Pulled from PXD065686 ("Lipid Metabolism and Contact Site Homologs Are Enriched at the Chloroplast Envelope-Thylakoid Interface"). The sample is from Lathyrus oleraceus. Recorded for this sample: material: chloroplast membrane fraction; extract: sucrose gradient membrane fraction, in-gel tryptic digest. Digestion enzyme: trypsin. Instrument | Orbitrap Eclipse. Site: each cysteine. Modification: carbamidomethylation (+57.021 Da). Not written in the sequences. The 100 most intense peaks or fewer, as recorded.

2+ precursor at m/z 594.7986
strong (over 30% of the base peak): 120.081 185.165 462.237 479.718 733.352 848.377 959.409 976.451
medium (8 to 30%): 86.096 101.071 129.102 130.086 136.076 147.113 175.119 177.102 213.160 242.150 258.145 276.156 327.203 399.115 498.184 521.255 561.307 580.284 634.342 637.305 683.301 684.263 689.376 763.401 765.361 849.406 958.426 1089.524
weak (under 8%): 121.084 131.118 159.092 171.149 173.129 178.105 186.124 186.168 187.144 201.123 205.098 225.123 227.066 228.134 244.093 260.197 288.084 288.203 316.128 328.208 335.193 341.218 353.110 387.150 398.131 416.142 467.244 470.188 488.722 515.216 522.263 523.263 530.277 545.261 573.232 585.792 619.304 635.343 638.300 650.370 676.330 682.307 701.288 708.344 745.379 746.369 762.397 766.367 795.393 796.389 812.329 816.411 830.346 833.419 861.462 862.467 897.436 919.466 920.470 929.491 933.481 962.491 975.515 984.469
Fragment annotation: imm L/I 86.10; imm Q 101.07; y1-H2O 129.10; y1-NH3 130.09; y1 147.11; imm W 159.09; a2 185.17; a2+i 186.17; b2 213.16; int. LQ 242.15; int. QD 244.09; y2-H2O 258.15; y2 276.16; int. DGD 288.08; int. WE 316.13; b3 341.22; int. DGDV 387.15; int. QDGD 416.14; y3 462.24; y8-H2O^2 479.72; y8^2 488.72; y9^2 545.26; y4 561.31; prec-H2O^2 585.79; y5 676.33; y6 733.35; y7 848.38; y8-H2O 958.43; y8-NH3 959.41; y9 1089.52
Candidate peptides: {"VLQDGDVWEK": "99%"}
Modified residues: none
Backbone bonds with an ion: 9 of 9
From protein: coproporphyrinogen oxidase (KIW84_020037, A0A9D4Y9E5)
Location: 133-142
Measured neutral mass: 1187.583 Da
Looks chimeric with: VLNVQLGETSK/2 at m/z 594.34, with b3 327.20; y3 335.19; y5 521.26; y6 634.34; y7 762.40; y8 861.46; y9 975.52